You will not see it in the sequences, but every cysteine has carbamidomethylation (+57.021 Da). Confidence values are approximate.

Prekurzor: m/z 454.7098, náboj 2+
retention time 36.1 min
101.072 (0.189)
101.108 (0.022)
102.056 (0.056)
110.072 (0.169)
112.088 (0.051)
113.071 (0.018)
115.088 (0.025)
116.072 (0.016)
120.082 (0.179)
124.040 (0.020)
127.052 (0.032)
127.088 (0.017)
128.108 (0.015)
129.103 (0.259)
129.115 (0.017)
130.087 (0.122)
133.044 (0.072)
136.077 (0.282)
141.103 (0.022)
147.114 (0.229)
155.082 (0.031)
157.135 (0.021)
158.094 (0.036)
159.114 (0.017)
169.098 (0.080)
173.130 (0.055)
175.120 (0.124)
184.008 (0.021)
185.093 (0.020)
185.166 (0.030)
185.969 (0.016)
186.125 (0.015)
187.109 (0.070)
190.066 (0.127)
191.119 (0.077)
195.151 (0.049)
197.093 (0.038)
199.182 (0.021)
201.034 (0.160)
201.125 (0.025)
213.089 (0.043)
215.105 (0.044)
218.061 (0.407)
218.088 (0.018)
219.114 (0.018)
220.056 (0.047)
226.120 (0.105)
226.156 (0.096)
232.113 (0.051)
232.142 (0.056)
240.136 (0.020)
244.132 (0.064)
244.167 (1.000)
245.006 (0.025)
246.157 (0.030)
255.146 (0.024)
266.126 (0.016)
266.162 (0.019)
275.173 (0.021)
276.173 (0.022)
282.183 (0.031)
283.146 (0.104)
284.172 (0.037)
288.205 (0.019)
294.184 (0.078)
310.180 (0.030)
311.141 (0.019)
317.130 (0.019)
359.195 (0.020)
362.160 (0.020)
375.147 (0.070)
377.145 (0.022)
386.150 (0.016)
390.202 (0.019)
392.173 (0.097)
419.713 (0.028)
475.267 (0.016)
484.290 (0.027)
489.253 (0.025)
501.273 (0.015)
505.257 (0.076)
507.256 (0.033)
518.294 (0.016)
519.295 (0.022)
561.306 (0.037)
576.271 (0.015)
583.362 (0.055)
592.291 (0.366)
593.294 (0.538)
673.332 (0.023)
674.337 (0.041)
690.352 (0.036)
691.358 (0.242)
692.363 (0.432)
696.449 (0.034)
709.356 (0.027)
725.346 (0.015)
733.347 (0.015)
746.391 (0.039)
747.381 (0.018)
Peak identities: y1 +R = 175.120; y2 +G = 232.142; y3 +C = 392.173; y4 +I = 505.257; y5 +S = 592.291; y6 +V = 691.358; b2 +GC = 218.061; b3 +V = 317.130; y1-NH3 = 158.094; y3-NH3 = 375.147; y6-NH3 = 674.337; b4-H2O = 386.150; a2 = 190.066; Imm-R-NH3 = 112.088; Imm-R = 129.115; Imm-C(cam) = 133.044
Putative IDs: {"GCVSICGR": "firm"}
Modified residues: only the fixed ones; Backbone bonds with an ion: 6 of 7; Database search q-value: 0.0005; Stretches of unproven order: G1-C2

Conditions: The sample was sourced from Bombyx mori. Recorded for this sample: material: whole animal; time: egg, freshly laid (white); stage: egg. Protease for the digest: trypsin. MS instrument: Orbitrap Exploris 480 | fragmentation: HCD.